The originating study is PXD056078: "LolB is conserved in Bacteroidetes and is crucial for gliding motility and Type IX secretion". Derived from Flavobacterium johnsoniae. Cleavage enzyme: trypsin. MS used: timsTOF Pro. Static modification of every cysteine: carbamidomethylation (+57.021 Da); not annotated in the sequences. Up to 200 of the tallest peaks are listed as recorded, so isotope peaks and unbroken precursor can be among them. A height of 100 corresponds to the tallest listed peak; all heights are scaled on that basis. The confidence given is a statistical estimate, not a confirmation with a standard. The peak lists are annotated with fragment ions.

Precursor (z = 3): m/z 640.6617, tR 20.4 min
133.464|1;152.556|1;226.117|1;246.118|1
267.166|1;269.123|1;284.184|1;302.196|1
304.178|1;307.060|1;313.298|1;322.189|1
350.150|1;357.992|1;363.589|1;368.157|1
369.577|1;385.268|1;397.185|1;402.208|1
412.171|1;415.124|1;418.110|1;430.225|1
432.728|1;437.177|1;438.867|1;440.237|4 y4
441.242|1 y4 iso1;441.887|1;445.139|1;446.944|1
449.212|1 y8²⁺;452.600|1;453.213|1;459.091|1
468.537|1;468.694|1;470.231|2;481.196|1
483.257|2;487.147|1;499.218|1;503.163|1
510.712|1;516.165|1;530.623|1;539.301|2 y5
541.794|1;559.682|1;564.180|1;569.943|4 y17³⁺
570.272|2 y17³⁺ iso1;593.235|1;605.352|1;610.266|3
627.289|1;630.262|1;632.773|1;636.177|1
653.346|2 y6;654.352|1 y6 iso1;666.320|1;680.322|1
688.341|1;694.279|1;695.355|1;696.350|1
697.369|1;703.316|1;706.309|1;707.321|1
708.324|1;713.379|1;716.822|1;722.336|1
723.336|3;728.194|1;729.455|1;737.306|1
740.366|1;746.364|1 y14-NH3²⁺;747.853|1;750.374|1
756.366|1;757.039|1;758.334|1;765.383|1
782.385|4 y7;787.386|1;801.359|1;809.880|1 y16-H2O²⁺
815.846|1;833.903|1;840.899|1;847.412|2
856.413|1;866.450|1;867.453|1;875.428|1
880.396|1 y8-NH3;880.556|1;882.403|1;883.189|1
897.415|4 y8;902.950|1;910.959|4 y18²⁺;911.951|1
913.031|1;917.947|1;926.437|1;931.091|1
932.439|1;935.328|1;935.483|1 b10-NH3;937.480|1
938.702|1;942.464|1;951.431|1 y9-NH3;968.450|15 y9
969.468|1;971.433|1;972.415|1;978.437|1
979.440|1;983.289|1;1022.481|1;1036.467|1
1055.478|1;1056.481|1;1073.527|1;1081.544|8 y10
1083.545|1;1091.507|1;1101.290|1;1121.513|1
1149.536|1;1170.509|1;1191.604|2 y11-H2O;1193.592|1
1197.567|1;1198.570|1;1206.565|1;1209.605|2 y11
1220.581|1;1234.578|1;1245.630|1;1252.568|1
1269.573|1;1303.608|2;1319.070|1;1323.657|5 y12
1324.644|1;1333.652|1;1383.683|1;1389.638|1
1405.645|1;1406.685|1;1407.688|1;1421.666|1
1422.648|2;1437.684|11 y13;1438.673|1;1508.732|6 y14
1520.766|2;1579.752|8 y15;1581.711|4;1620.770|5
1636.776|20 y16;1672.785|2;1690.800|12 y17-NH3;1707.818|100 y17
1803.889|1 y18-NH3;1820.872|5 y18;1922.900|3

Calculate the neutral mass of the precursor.
(m/z − 1.00728) × 3 = 1918.963 Da.

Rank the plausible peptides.
1. VIAGAANNQLADENVHGAR (99%)